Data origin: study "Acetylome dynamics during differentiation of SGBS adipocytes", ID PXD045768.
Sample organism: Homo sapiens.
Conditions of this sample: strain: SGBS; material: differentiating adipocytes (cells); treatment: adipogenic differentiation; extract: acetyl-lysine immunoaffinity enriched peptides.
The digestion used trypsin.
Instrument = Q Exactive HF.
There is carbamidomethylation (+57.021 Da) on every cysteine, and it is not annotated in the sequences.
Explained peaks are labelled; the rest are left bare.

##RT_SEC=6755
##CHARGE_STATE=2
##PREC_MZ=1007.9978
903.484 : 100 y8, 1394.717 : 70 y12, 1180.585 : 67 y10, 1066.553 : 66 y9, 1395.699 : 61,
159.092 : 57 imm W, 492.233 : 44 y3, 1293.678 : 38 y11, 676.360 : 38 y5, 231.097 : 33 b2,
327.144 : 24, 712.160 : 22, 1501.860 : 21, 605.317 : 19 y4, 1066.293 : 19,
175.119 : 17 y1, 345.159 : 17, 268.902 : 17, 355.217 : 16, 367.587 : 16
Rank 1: TEFGWTLNYGGIALMWR
Probability correct: 0.99
Modified residues: none
Formula: C95H135N23O24S
Calculated monoisotopic mass: 2013.9771 Da
Share of listed intensity explained: 72%
Bonds covered: 10 of 16
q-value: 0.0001
Protein: 6-phosphogluconate dehydrogenase, decarboxylating (PGD, P52209)
Residues: 347-363
Species: Homo sapiens
Measured neutral mass: 2013.981 Da
Residues the ladder does not order: T1-E2, F3-W5, G10-I12, M15-W16